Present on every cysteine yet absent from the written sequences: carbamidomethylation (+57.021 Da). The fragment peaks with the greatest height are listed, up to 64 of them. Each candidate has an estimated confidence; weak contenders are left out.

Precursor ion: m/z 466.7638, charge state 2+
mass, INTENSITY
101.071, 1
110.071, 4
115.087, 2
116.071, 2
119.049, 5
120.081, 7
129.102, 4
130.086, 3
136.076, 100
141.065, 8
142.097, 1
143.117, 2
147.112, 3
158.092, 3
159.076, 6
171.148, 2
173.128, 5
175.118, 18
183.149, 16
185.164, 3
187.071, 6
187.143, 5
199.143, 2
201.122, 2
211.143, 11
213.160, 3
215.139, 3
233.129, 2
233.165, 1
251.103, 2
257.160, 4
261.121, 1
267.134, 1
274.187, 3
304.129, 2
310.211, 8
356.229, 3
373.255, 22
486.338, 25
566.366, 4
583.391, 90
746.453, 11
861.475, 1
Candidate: ADYPIVVR (confidence 99%)
Elemental formula: C43H69N11O12
Monoisotopic mass: 931.5127 Da
Backbone bonds with an ion: 7 of 7
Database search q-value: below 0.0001
Source protein: Selenide, water dikinase (selD, A0AA87NV01)
Protein positions: 345-352
Observed mass: 931.513 Da
Stretches of unproven order: none
Fragment ions:
136.076  immonium Y
158.092  y1-17
159.076  a2
171.148  int(VV-28)
175.118  y1
183.149  int(PI-28)
185.164  int(IV-28)
187.071  b2
199.143  int(VV)
211.143  int(PI)
213.160  int(IV)
233.129  int(YP-28)
257.160  y2-17
261.121  int(YP)
274.187  y2
310.211  int(PIV)
356.229  y3-17
373.255  y3
486.338  y4
566.366  y5-17
583.391  y5
746.453  y6
861.475  y7

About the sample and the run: The sample: material: cell pellet. The peptides result from digestion with trypsin. These spectra were measured on Q Exactive.